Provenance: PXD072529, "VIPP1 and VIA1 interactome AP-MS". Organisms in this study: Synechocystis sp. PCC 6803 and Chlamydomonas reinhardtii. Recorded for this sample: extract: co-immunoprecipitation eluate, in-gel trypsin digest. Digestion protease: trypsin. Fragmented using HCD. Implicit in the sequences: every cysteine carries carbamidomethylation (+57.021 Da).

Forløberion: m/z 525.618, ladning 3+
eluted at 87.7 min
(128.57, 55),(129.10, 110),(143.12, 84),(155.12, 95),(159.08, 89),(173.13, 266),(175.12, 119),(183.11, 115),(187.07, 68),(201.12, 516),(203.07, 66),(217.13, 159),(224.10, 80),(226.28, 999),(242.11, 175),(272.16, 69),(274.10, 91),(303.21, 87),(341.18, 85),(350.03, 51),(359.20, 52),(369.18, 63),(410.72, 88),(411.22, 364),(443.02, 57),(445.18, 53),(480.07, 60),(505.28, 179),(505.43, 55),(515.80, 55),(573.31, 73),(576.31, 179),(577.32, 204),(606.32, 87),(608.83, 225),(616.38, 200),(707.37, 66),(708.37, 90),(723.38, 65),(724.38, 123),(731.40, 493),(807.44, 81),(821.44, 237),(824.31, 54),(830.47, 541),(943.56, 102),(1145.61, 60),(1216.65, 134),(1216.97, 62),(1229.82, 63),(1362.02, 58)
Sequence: ASTVADSIVDALEKR
Est. probability: 0.99
Modified residues: none; Formula: C66H115N19O25; Calculated mass: 1573.8312 Da; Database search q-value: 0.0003; From protein: Small ribosomal subunit protein uS3c (rps3, Q08365); Position in protein: 612-626; Protein's organism: Chlamydomonas reinhardtii
What each peak is: 159.08 [b2], 175.12 [y1], 242.11 [b3-H2O], 272.16 [int. TVA], 274.10 [int. ADS], 303.21 [y2], 341.18 [b4-H2O], 359.20 [b4], 515.80 [y9++], 573.31 [y10++], 608.83 [y11++], 616.38 [y5], 731.40 [y6], 830.47 [y7], 943.56 [y8], 1145.61 [y10], 1216.65 [y11]